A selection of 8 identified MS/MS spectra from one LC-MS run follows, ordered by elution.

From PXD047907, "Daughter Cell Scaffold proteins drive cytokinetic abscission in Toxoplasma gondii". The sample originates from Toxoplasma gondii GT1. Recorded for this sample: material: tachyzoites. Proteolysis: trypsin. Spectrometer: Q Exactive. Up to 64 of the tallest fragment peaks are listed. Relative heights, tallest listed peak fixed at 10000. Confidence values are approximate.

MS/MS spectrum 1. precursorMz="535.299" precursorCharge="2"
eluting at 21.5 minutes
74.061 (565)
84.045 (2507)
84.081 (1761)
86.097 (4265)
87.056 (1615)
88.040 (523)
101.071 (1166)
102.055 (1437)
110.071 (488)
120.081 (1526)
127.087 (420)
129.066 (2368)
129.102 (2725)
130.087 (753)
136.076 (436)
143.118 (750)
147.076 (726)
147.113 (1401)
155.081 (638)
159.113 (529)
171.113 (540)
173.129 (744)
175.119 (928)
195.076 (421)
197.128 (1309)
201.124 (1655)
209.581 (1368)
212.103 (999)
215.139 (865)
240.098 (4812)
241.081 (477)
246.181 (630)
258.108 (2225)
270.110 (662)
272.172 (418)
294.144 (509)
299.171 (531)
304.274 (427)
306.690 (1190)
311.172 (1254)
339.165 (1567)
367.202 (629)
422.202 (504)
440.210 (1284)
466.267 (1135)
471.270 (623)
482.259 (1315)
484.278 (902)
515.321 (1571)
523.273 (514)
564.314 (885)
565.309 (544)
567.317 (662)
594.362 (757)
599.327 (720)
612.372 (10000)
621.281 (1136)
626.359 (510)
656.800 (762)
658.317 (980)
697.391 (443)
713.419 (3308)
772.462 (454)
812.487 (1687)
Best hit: EQVTPPTAVK (confident)
Matched peaks: y1 at 147.113, y2 at 246.181, y5 at 515.321, y6 at 612.372, y6++ at 306.690, y7 at 713.419, y8 at 812.487, b2 at 258.108, y1-H2O at 129.102, y1-NH3 at 130.087, y6-H2O at 594.362, b2-H2O at 240.098, b2-NH3 at 241.081, b3-H2O at 339.165, b4-H2O at 440.210, a1 at 102.055, int(AV-CO) at 143.118, int(AV) at 171.113, int(VT-CO) at 173.129, int(VT) at 201.124, int(PPTAV) at 466.267, Imm-T at 74.061, Imm-E-H2O at 84.045, Imm-K-NH3 at 84.081, Imm-Q at 101.071

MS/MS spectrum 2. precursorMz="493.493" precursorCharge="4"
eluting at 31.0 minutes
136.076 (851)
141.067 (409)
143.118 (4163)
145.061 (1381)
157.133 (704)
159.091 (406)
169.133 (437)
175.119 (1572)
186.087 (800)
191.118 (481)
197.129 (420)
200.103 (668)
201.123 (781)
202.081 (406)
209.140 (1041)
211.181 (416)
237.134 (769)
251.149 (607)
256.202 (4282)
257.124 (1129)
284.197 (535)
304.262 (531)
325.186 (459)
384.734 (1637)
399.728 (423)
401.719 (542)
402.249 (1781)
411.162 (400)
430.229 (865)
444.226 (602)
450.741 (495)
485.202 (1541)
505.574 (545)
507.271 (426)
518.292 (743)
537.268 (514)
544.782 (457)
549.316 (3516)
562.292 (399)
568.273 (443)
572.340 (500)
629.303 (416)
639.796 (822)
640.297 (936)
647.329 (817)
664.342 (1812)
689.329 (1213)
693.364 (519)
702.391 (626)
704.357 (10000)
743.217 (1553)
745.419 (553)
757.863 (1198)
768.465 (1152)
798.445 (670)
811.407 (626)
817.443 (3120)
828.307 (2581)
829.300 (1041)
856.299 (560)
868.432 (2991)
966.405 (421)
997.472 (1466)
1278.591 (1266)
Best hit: SGGAAIHVSGHEGFDFGAVR (confident)
Matched peaks: y1 at 175.119, y4 at 402.249, y5 at 549.316, y6 at 664.342, y7 at 811.407, y8 at 868.432, y9 at 997.472, y12 at 1278.591, y12++ at 639.796, y13++ at 689.329, y14++ at 757.863, y14+++ at 505.574, b2 at 145.061, b3 at 202.081, b8 at 693.364, int(GGA) at 186.087, int(GAA) at 200.103, int(GGAA) at 257.124, int(SGHE) at 411.162, y12++ isotope at 640.297

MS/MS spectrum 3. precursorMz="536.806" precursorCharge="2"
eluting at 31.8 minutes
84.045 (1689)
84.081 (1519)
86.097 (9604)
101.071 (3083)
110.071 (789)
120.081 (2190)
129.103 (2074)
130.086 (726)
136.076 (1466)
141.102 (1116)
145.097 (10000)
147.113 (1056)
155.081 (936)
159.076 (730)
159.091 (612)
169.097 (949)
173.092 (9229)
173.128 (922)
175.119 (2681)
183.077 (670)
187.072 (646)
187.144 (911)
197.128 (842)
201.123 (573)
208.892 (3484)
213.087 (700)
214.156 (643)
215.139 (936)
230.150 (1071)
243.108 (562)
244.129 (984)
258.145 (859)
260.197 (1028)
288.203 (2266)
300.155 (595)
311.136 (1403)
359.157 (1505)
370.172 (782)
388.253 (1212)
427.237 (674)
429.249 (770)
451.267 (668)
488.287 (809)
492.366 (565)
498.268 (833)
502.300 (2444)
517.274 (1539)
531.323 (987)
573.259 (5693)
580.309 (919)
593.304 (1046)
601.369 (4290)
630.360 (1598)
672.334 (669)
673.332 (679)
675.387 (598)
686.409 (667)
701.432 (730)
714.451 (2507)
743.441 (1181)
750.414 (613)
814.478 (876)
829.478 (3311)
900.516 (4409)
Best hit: TAADIVNGALK (confident)
Matched peaks: y1 at 147.113, y2 at 260.197, y4 at 388.253, y5 at 502.300, y6 at 601.369, y7 at 714.451, y8 at 829.478, y9 at 900.516, b2 at 173.092, b3 at 244.129, b4 at 359.157, y1-H2O at 129.103, y1-NH3 at 130.086, b2-H2O at 155.081, a2 at 145.097, int(AD-CO) at 159.076, int(AD) at 187.072, int(NGA) at 243.108, int(ADI) at 300.155, Imm-K-NH3 at 84.081, Imm-L/I at 86.097

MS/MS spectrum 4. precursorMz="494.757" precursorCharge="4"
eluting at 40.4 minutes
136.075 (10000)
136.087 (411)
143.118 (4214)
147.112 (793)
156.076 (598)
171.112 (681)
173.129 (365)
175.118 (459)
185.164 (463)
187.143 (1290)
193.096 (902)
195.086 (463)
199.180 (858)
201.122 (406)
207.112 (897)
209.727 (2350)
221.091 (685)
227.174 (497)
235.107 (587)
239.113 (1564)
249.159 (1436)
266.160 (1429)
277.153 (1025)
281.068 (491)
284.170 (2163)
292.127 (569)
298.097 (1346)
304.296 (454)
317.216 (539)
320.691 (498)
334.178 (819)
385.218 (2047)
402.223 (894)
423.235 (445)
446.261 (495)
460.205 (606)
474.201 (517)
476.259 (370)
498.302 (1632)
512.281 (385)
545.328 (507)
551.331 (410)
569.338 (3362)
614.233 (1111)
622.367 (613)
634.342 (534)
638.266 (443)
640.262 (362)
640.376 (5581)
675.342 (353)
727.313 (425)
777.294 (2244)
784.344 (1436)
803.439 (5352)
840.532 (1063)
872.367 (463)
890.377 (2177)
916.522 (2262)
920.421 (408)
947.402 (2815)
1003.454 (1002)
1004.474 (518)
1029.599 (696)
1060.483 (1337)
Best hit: GLC[+57.0215]HSTAGYLLYAALTHK (confident)
Matched peaks: y1 at 147.112, y2 at 284.170, y3 at 385.218, y4 at 498.302, y5 at 569.338, y6 at 640.376, y6++ at 320.691, y7 at 803.439, y7++ at 402.223, y8 at 916.522, y9 at 1029.599, b2 at 171.112, b7 at 727.313, b8 at 784.344, b9 at 947.402, b9++ at 474.201, b10 at 1060.483, y2-H2O at 266.160, y5-H2O at 551.331, y6-H2O at 622.367, b6-H2O at 638.266, a2 at 143.118, int(GY-CO) at 193.096, int(LL-CO) at 199.180, int(YA-CO) at 207.112, int(GY) at 221.091, int(LL) at 227.174, int(YA) at 235.107, int(TH) at 239.113, int(YL-CO) at 249.159, int(YL) at 277.153, int(AGY) at 292.127, int(C[+57.0215]H) at 298.097, int(ALTH) at 423.235, Imm-Y at 136.075

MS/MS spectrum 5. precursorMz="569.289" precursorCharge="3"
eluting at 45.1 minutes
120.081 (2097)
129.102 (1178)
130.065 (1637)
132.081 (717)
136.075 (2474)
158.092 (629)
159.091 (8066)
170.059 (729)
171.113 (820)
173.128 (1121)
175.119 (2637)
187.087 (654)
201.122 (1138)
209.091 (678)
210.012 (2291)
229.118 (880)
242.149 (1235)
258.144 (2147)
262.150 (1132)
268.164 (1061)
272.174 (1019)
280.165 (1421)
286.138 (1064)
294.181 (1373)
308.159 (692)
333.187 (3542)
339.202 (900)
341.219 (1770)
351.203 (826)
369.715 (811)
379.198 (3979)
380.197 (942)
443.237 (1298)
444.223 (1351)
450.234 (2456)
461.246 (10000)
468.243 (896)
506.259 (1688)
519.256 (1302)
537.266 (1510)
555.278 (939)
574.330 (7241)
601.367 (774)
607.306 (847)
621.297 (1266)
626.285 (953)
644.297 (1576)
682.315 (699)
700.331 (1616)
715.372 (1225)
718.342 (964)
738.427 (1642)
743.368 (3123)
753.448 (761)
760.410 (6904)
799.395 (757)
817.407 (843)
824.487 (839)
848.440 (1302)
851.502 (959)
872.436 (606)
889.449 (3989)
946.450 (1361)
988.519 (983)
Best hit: EPVAASYVEWLQASR (confident)
Matched peaks: y1 at 175.119, y2 at 262.150, y3 at 333.187, y4 at 461.246, y5 at 574.330, y6 at 760.410, y7 at 889.449, y8 at 988.519, b5 at 468.243, b6 at 555.278, b7 at 718.342, b8 at 817.407, b9 at 946.450, y1-NH3 at 158.092, y4-H2O at 443.237, y4-NH3 at 444.223, b2-H2O at 209.091, b3-H2O at 308.159, b4-H2O at 379.198, b5-H2O at 450.234, b6-H2O at 537.266, b7-H2O at 700.331, b8-H2O at 799.395, int(VA) at 171.113, int(VE-CO) at 201.122, int(VE) at 229.118, int(LQ) at 242.149, int(PVA) at 268.164, int(PVAA) at 339.202, Imm-Y at 136.075, Imm-W at 159.091

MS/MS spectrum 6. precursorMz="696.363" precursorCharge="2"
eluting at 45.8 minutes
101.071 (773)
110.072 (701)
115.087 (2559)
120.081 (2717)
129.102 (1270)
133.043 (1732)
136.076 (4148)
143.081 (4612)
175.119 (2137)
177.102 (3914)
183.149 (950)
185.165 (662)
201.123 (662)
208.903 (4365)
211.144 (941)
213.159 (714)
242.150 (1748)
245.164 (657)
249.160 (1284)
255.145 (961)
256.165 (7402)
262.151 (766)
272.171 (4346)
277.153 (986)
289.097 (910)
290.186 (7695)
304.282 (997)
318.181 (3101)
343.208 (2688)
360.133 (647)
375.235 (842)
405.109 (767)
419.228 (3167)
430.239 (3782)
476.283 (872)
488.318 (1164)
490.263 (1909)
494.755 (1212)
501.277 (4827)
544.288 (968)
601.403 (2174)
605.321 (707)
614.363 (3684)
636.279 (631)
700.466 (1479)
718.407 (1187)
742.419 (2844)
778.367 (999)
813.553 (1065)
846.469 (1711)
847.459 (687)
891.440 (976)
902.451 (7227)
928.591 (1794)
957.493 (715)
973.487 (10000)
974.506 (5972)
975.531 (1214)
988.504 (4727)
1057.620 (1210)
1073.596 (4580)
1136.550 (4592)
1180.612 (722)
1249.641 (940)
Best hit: SSC[+57.0215]EDLVLLLSR (probable)
Matched peaks: y1 at 175.119, y2 at 262.151, y3 at 375.235, y4 at 488.318, y5 at 601.403, y6 at 700.466, y7 at 813.553, y8 at 928.591, y9 at 1057.620, Imm-C(cam) at 133.043

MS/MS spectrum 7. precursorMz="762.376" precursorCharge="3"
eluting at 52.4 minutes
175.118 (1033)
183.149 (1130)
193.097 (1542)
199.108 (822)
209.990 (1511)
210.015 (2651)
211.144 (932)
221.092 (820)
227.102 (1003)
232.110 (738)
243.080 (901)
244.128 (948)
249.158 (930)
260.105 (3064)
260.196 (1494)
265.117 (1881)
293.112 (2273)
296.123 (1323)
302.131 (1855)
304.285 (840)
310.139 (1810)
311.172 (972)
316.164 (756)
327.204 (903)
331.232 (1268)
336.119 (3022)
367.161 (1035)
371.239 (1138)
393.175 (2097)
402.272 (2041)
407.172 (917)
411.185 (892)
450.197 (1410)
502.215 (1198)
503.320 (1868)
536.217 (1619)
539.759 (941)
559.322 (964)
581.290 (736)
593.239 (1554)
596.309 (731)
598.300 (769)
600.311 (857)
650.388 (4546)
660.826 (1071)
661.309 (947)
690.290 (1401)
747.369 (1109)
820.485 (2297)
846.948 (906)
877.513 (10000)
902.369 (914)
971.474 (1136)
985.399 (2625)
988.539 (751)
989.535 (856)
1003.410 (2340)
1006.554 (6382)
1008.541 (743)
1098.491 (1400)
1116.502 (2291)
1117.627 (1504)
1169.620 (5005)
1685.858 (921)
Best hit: VC[+57.0215]FEGPPDTLYEGGIFTAALK (confident)
Matched peaks: y2 at 260.196, y3 at 331.232, y4 at 402.272, y5 at 503.320, y6 at 650.388, y8 at 820.485, y9 at 877.513, y10 at 1006.554, y11 at 1169.620, y16++ at 846.948, b2 at 260.105, b3 at 407.172, b4 at 536.217, b5 at 593.239, b6 at 690.290, b8 at 902.369, b9 at 1003.410, b10 at 1116.502, y10-H2O at 988.539, y10-NH3 at 989.535, b9-H2O at 985.399, b10-H2O at 1098.491, a2 at 232.110, int(TAA) at 244.128, int(YE-CO) at 265.117, int(YE) at 293.112, int(PPD) at 310.139, int(GPPD) at 367.161, int(PPDT) at 411.185

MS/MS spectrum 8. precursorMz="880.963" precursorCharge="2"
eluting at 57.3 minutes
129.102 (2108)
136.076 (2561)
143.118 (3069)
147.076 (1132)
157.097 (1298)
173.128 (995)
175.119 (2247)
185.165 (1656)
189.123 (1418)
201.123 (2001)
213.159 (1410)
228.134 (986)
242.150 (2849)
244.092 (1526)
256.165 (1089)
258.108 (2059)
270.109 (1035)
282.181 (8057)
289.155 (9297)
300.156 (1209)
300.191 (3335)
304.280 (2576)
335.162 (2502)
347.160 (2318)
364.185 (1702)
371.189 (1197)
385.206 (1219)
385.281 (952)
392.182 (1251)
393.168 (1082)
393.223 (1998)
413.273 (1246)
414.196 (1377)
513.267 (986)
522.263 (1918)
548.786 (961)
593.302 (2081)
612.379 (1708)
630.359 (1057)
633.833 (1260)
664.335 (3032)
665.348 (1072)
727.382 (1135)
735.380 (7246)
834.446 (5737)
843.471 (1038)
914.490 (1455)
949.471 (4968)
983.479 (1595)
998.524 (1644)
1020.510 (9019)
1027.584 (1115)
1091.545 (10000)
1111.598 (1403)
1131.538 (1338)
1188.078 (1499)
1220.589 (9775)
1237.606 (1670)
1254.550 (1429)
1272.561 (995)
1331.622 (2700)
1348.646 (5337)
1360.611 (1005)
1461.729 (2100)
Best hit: LSVLQEAADVAAAEFAR (confident)
Matched peaks: y1 at 175.119, y3 at 393.223, y4 at 522.263, y5 at 593.302, y6 at 664.335, y7 at 735.380, y8 at 834.446, y9 at 949.471, y10 at 1020.510, y11 at 1091.545, y12 at 1220.589, y13 at 1348.646, y14 at 1461.729, b2 at 201.123, b3 at 300.191, b4 at 413.273, y13-NH3 at 1331.622, b3-H2O at 282.181, a2 at 173.128, a4 at 385.281, int(VL-CO) at 185.165, int(VL) at 213.159, int(LQ) at 242.150, int(QE) at 258.108, int(LQE) at 371.189